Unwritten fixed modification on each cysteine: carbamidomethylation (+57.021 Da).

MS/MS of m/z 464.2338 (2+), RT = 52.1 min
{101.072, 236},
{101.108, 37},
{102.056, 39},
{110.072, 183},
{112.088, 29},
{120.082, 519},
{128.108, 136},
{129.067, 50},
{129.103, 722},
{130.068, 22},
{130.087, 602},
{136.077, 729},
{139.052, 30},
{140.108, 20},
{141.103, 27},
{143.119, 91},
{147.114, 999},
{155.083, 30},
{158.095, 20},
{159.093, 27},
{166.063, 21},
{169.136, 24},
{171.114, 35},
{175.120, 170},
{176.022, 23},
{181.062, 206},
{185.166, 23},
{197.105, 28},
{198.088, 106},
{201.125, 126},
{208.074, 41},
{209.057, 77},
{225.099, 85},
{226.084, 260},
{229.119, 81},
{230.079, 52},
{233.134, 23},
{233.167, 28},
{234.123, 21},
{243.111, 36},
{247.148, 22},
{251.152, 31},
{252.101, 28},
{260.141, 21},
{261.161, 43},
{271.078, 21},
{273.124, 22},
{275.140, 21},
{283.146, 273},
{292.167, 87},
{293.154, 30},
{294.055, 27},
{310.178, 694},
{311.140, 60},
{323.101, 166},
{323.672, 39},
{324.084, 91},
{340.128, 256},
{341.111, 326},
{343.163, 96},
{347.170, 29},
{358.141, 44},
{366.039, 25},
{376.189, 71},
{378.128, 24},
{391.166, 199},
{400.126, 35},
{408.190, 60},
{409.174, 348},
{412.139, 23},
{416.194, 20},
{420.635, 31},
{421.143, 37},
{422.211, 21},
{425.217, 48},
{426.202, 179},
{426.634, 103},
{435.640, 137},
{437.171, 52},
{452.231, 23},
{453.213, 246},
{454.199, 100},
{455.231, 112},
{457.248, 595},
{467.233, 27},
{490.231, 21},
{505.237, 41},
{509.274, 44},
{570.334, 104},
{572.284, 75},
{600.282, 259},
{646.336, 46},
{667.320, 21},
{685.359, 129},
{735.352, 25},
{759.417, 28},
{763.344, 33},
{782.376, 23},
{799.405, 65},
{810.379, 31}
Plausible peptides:
1) QNDIFYK - 99%
Monoisotopic mass: 926.4498 Da; Precursor mass error: +3.5 ppm; Intensity explained: 69%; Backbone bonds with an ion: 6 of 6; From protein: Adenylate cyclase (692922, Q2F5T9); Stretches of unproven order: none
Peak labels:
101.07: a(1)
101.11: imm K
120.08: imm F
129.10: y(1)-H2O
130.09: y(1)-NH3
136.08: imm Y
147.11: y(1)
201.13: int. DI-CO
225.10: b(2)-H2O
226.08: b(2)-NH3
229.12: int. DI
230.08: int. ND
233.17: int. IF-CO
243.11: b(2)
261.16: int. IF
283.15: int. FY-CO
292.17: y(2)-H2O
293.15: y(2)-NH3
310.18: y(2)
311.14: int. FY
340.13: b(3)-H2O
341.11: b(3)-NH3
343.16: int. NDI
358.14: b(3)
376.19: int. DIF
453.21: b(4)-H2O
454.20: b(4)-NH3
455.23: precursor-H2O++
457.25: y(3)
490.23: int. NDIF
570.33: y(4)
600.28: b(5)-H2O
685.36: y(5)
763.34: b(6)-H2O
782.38: y(6)-NH3
799.41: y(6)

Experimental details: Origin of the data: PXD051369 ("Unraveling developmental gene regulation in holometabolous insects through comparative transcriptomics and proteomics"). Sample species: Bombyx mori. Sample details: material: whole animal; time: egg, freshly laid (white); stage: egg. Cleaved with trypsin. How were the spectra acquired? On Orbitrap Exploris 480, using HCD.